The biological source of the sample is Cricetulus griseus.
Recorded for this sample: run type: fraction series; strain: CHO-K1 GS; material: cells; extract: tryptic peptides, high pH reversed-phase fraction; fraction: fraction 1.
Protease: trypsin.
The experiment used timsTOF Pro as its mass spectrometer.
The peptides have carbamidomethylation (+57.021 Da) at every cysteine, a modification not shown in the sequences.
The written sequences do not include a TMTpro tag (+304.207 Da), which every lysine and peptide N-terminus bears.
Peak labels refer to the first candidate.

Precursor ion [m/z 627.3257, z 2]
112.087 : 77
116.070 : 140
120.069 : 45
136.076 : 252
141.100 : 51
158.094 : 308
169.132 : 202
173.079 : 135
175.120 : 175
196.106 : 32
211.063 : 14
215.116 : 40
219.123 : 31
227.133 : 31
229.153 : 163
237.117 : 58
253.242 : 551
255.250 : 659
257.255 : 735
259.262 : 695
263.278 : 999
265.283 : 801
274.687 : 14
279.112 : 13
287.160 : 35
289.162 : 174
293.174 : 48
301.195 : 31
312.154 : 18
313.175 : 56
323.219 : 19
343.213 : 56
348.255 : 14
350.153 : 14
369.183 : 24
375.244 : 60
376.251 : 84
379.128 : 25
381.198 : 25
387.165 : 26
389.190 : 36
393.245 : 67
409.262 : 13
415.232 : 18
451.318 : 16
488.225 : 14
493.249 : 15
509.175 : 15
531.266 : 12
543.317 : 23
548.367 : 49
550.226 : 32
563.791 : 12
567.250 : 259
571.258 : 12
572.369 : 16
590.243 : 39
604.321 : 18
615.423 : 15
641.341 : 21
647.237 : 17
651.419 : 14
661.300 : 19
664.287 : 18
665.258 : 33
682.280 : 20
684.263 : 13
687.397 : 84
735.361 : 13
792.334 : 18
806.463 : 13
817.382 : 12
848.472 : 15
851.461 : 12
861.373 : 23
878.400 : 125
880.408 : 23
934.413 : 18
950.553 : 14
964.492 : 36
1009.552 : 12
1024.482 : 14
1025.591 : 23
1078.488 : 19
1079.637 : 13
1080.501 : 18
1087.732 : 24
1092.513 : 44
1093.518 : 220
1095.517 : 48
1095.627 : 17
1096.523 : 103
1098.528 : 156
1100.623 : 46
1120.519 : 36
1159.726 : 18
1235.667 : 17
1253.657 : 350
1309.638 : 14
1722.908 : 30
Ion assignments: y1 +R 175.120 | y3 +GG 289.162 | y5 +YD 567.250 | y6 +D 682.280 | y8 +PV 878.400 | b1 +A 376.251 | b3 +PV 572.369 | b4 +D 687.397 | y1-NH3 158.094 | y2-NH3 215.116 | y4-NH3 387.165 | y5-NH3 550.226 | y6-NH3 665.258 | y8-NH3 861.373 | a1 348.255 | imm(R-NH3) 112.087 | imm(Y) 136.076
ID: APVDYDGGR, probability 98%
Monoisotopic mass: 1252.6373 Da
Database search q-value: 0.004
Precursor neutral mass: 1252.637 Da